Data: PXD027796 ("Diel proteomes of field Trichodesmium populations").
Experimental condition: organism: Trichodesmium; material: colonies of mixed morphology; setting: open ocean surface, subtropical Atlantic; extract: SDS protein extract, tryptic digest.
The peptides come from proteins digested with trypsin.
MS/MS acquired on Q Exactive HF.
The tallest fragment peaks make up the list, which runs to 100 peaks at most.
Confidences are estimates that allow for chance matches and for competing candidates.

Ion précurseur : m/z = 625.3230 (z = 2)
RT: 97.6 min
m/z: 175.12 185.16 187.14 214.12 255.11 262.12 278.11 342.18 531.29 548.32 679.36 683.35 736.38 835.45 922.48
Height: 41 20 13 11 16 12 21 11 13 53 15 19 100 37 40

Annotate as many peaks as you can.
m/z 175.12: y(1) +R
m/z 548.32: y(4) +PLY
m/z 679.36: y(5) +M
m/z 736.38: y(6) +G
m/z 835.45: y(7) +V
m/z 922.48: y(8) +S
m/z 214.12: b(3) +AAA
m/z 531.29: y(4)-NH3

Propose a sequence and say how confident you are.
AAANSVGMPLYR (confidence 0.99)

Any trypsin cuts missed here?
No site was missed.

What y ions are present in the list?
y1, y4, y5, y6, y7 and y8.